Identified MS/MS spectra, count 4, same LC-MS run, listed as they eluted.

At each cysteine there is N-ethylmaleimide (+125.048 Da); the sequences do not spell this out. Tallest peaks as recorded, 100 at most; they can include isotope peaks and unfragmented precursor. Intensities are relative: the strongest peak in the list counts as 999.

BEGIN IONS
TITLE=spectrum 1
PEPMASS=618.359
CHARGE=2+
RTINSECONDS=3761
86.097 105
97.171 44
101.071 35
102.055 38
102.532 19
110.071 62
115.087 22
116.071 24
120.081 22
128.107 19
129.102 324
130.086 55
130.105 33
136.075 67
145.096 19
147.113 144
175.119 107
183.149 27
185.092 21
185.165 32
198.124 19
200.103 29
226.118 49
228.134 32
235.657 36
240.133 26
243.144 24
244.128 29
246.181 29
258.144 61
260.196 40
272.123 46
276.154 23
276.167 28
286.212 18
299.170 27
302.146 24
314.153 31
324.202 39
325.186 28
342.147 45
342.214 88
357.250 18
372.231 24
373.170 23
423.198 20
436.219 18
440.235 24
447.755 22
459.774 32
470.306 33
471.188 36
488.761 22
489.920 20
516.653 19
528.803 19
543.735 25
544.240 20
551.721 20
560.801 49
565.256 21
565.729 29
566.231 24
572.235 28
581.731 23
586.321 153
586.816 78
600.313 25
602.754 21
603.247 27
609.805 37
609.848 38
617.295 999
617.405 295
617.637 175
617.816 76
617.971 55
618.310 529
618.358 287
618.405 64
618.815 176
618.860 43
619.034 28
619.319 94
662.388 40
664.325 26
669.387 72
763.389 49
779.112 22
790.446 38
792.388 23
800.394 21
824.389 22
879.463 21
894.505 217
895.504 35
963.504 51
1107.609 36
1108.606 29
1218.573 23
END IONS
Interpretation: KNVPQPTNPLK
Posterior probability: 0.99
Next best: none
Calculated mass: 1234.7034 Da
Annotation:
y1-H2O: 129.102
p²⁺: 618.358
y8: 894.505
y1: 147.113
imm. L/I: 86.097
b3: 342.214
y6: 669.387
y1-NH3: 130.086
b2-NH3: 226.118
p²⁺ iso1: 618.860
y2: 260.196
b3-H2O: 324.202
p-NH3²⁺: 609.848
y10: 1107.609
imm. Q: 101.071
y8 iso1: 895.504
y1-H2O iso1: 130.105
y10 iso1: 1108.606
b3-NH3: 325.186
b8²⁺: 440.235
b2: 243.144
y8²⁺: 447.755
b9²⁺: 488.761
b8: 879.463
y3: 357.250

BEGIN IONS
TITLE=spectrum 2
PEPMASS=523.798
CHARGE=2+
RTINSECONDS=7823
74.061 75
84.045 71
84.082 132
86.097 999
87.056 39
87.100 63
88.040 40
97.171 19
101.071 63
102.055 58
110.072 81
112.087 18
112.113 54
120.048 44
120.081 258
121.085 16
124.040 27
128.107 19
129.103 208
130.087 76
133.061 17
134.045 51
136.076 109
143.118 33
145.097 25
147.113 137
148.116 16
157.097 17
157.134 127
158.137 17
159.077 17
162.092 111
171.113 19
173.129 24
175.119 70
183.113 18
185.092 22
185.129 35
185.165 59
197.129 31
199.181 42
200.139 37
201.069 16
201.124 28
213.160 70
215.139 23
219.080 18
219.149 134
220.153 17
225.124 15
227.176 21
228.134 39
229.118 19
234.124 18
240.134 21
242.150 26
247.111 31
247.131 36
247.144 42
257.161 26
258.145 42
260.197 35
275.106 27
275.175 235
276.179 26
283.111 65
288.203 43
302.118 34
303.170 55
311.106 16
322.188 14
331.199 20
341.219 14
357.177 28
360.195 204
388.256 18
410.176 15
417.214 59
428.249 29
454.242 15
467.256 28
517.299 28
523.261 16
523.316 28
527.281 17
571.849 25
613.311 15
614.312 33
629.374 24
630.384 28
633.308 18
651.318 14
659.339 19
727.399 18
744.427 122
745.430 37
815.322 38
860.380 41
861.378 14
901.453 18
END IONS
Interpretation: LGVIM(ox)EQIK
Posterior probability: 0.95
Next best: none
Calculated mass: 1045.5842 Da
Annotation:
imm. L/I: 86.097
y1-H2O: 129.103
internal VIM(ox): 360.195
y1: 147.113
imm. K-NH3: 84.082
y1-NH3: 130.087
imm. E-H2O: 84.045
imm. Q: 101.071
imm. L/I iso1: 87.100
internal GVIM(ox): 417.214
imm. E: 102.055
y2: 260.197
a2: 143.118
y4: 517.299
y8²⁺: 467.256
b2: 171.113
b6: 659.339
y3: 388.256
y1 iso1: 148.116

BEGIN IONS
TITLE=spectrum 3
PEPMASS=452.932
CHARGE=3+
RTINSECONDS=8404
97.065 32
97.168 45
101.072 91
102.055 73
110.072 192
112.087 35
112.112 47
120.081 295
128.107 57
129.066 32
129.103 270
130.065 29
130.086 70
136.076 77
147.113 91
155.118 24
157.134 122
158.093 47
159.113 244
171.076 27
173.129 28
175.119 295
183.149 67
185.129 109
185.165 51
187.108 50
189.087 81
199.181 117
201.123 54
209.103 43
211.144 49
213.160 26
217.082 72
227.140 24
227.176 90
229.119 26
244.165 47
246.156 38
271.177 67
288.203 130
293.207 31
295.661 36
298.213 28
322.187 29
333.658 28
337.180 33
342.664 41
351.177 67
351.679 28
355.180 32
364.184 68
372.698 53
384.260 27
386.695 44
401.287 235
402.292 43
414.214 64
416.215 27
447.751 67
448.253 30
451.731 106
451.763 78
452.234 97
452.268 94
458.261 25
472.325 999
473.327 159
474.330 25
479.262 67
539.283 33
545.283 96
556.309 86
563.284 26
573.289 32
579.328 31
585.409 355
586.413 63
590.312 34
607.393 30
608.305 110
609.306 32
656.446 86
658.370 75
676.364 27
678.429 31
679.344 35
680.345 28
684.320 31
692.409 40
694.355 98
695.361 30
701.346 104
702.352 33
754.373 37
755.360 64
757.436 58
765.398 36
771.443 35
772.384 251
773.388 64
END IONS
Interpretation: SEKLDQAIALLR
Posterior probability: 0.99
Next best: none
Calculated mass: 1355.7773 Da
Annotation:
y4: 472.325
y5: 585.409
y1: 175.119
b7: 772.384
y3: 401.287
y4 iso1: 473.327
y2: 288.203
internal AI-CO: 157.134
internal LL-CO: 199.181
internal AI: 185.129
b6: 701.346
imm. Q: 101.072
internal LL: 227.176
y6: 656.446
a2: 189.087
imm. E: 102.055
b2: 217.082
y2-NH3: 271.177
b6²⁺: 351.177
b7 iso1: 773.388
b7-NH3: 755.360
y5 iso1: 586.413
internal LD-CO: 201.123
y1-NH3: 158.093
b7²⁺: 386.695
y3 iso1: 402.292
b6-NH3²⁺: 342.664
b7-H2O: 754.373
imm. R-NH3: 112.087
b6 iso1: 702.352
b5: 573.289
y5²⁺: 293.207
b6-NH3: 684.320
internal IAL: 298.213
b6²⁺ iso1: 351.679
y3-NH3: 384.260
internal LD: 229.119
b4: 458.261
y4 iso2: 474.330

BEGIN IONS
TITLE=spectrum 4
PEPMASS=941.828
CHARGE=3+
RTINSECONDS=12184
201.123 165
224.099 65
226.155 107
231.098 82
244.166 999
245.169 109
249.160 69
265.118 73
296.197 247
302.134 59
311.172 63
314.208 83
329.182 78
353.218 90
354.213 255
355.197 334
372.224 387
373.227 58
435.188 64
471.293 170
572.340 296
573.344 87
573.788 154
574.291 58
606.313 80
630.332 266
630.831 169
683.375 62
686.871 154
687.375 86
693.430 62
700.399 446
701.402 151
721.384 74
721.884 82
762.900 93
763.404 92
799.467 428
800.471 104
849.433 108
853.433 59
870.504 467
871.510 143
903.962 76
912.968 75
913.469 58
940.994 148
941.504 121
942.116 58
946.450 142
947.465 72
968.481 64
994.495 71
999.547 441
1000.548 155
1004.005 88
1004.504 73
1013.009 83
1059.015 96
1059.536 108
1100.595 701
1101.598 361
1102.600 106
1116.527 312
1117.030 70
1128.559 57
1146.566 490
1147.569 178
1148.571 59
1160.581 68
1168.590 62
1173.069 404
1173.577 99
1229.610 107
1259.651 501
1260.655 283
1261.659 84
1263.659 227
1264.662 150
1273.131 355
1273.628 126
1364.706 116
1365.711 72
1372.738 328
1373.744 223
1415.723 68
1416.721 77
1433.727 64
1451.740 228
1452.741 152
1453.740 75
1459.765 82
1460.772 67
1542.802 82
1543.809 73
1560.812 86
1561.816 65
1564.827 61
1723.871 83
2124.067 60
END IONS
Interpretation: VTLYEDKPAEIISTYTEAVQTVQPK
Posterior probability: 0.99
Next best: none
Calculated mass: 2822.4590 Da
Annotation:
y2: 244.166
y10: 1100.595
b11: 1259.651
b10: 1146.566
y8: 870.504
y6: 700.399
y9: 999.547
y7: 799.467
y3: 372.224
y10 iso1: 1101.598
y3-NH3: 355.197
b12: 1372.738
y5: 572.340
b11 iso1: 1260.655
b11²⁺: 630.332
y3-H2O: 354.213
b3-H2O: 296.197
y13: 1451.740
y11: 1263.659
b12 iso1: 1373.744
b10 iso1: 1147.569
y4: 471.293
b11²⁺ iso1: 630.831
b2: 201.123
y9 iso1: 1000.548
b10²⁺: 573.788
b12²⁺: 686.871
y13 iso1: 1452.741
y6 iso1: 701.402
y11 iso1: 1264.662
y8 iso1: 871.510
y12: 1364.706
y2 iso1: 245.169
b7: 849.433
y2-H2O: 226.155
y10 iso2: 1102.600
y7 iso1: 800.471
b18-H2O²⁺: 1004.005
y5 iso1: 573.344
b14: 1560.812
b12²⁺ iso1: 687.375
b11 iso2: 1261.659
b18²⁺: 1013.009
b3: 314.208
b15: 1723.871
b14-H2O: 1542.802
b13-H2O²⁺ iso1: 721.884
internal TE: 231.098
b13: 1459.765
b5: 606.313
internal VQT: 329.182
b16²⁺: 912.968
y13 iso2: 1453.740
b13-H2O²⁺: 721.384
internal TY: 265.118
b14-H2O iso1: 1543.809
b18-H2O²⁺ iso1: 1004.504
y12 iso1: 1365.711
b13 iso1: 1460.772
b14 iso1: 1561.816
b17-H2O²⁺: 968.481
y13-H2O: 1433.727
internal VQT-H2O: 311.172
y6-NH3: 683.375
b21-NH3²⁺: 1168.590
y14: 1564.827
b19: 2124.067
b10 iso2: 1148.571
b15-H2O²⁺: 853.433
internal TEA: 302.134
b16²⁺ iso1: 913.469
y3 iso1: 373.227
b10²⁺ iso1: 574.291
b10-H2O: 1128.559

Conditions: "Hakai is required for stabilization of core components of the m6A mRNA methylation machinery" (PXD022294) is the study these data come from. The sample comes from Drosophila melanogaster. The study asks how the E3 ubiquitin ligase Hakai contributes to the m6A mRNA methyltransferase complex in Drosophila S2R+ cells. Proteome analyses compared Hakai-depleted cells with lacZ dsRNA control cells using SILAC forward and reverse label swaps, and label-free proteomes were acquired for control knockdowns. Sample conditions: strain: S2R+; material: cells; genotype: control knockdown (lacZ dsRNA). Peptides were generated by digestion with trypsin. The instrument in this experiment was Q Exactive Plus; ions were fragmented by HCD.